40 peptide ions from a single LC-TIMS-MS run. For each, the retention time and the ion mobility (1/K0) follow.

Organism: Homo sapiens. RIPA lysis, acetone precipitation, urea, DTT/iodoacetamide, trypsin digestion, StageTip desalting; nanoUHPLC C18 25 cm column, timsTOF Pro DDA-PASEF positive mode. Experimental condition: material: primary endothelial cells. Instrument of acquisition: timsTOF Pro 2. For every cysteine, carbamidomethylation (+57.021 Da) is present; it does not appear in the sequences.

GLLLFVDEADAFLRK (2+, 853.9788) RT 60.9 min; 1/K0 = 1.154
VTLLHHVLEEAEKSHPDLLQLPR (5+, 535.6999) RT 49.5 min; 1/K0 = 0.906
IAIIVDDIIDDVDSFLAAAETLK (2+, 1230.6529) RT 64.6 min; 1/K0 = 1.342
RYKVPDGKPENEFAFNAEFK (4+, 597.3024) RT 27.6 min; 1/K0 = 0.892
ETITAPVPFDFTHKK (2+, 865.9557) RT 34.9 min; 1/K0 = 1.098
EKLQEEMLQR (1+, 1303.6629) RT 14.5 min; 1/K0 = 1.556
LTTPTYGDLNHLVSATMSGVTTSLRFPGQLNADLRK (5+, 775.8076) RT 60.6 min; 1/K0 = 1.037
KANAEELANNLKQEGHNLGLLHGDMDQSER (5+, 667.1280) RT 34.4 min; 1/K0 = 0.939
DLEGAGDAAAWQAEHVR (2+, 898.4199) RT 26.2 min; 1/K0 = 1.218
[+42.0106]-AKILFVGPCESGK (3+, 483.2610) RT 8.0 min; 1/K0 = 0.799
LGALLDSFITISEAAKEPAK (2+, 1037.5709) RT 57.0 min; 1/K0 = 1.348
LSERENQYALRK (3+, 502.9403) RT 8.5 min; 1/K0 = 0.802
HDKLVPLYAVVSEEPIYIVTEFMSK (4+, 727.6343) RT 63.4 min; 1/K0 = 0.998
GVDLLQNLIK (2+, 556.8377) RT 52.2 min; 1/K0 = 0.891
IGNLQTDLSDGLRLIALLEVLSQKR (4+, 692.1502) RT 63.6 min; 1/K0 = 0.920
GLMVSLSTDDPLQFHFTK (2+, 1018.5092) RT 54.4 min; 1/K0 = 1.246
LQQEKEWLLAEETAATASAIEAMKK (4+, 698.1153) RT 53.1 min; 1/K0 = 0.976
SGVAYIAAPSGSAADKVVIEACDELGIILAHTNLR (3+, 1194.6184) RT 62.3 min; 1/K0 = 1.296
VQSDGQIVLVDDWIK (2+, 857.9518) RT 51.9 min; 1/K0 = 1.102
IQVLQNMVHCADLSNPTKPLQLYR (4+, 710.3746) RT 46.3 min; 1/K0 = 0.955
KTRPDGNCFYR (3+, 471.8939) RT 8.2 min; 1/K0 = 0.733
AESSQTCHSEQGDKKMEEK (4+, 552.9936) RT 5.3 min; 1/K0 = 0.798
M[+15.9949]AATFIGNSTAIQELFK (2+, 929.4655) RT 58.2 min; 1/K0 = 1.144
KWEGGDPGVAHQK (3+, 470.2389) RT 7.6 min; 1/K0 = 0.814
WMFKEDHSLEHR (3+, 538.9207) RT 16.1 min; 1/K0 = 0.803
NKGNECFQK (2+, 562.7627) RT 5.8 min; 1/K0 = 0.884
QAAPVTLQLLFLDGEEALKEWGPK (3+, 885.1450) RT 63.9 min; 1/K0 = 1.064
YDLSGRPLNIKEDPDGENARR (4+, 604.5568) RT 18.4 min; 1/K0 = 0.908
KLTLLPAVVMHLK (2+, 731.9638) RT 45.1 min; 1/K0 = 1.080
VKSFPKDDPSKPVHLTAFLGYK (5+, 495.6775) RT 30.0 min; 1/K0 = 0.869
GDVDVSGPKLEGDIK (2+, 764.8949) RT 20.8 min; 1/K0 = 1.051
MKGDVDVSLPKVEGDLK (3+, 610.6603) RT 29.4 min; 1/K0 = 0.937
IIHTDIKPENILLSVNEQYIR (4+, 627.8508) RT 49.1 min; 1/K0 = 0.933
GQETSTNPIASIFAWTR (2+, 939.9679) RT 60.8 min; 1/K0 = 1.127
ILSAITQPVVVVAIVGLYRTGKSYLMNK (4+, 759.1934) RT 62.5 min; 1/K0 = 0.993
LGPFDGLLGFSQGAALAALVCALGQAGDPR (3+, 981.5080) RT 64.3 min; 1/K0 = 1.234
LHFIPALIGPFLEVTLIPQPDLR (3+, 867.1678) RT 63.9 min; 1/K0 = 0.993
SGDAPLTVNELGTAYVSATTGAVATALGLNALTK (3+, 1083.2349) RT 63.7 min; 1/K0 = 1.302
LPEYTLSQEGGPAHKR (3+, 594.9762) RT 14.6 min; 1/K0 = 0.834
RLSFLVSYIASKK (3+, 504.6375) RT 33.9 min; 1/K0 = 0.821